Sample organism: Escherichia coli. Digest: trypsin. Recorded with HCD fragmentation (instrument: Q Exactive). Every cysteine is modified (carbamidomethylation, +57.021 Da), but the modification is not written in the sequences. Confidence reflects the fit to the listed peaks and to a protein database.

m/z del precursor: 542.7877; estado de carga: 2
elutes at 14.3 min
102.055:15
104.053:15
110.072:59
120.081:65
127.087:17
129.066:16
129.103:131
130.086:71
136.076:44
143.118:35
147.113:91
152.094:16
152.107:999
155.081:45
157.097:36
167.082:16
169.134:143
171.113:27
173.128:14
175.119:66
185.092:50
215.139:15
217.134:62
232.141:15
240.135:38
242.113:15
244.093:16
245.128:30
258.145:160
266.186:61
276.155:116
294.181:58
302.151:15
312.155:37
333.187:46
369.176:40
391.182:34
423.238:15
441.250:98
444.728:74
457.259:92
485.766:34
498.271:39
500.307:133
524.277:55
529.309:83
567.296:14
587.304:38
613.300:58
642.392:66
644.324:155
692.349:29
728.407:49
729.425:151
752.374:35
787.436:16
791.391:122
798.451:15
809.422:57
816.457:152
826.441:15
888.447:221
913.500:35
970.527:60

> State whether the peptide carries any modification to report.
Yes, it is modified: crotonylation on K1.

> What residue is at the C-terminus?
K, lysine.

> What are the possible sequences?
{"K[Crotonyl]PFGPVDEK": 0.99}

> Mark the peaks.
y1+ 147.113 | y2+ 276.155 | y3+ 391.182 | y5+ 587.304 | y6+ 644.324 | y7+ 791.391 | y8+ 888.447 | y8++ 444.728 | b2+ 294.181 | b3+ 441.250 | b4+ 498.271 | b7+ 809.422 | y1-H2O+ 129.103 | y1-NH3+ 130.086 | y2-H2O+ 258.145 | b3-H2O+ 423.238 | a1+ 169.134 | a2+ 266.186 | internal PFG 302.151 | internal PVD 312.155 | internal GPVD 369.176 | internal PFGPVD 613.300 | imm. E 102.055 | imm. F 120.081

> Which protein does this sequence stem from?
N-acetylneuraminate lyase (nanA, P0A6L5), residues 272 to 280.

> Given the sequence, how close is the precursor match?
The expected m/z is 542.7873, making the error +0.7 ppm.

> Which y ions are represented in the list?
y1, y2, y3, y5, y6, y7 and y8.

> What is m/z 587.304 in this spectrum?
Peak m/z 587.304 -> y5+: the last 5 residues (PVDEK), charge 1+.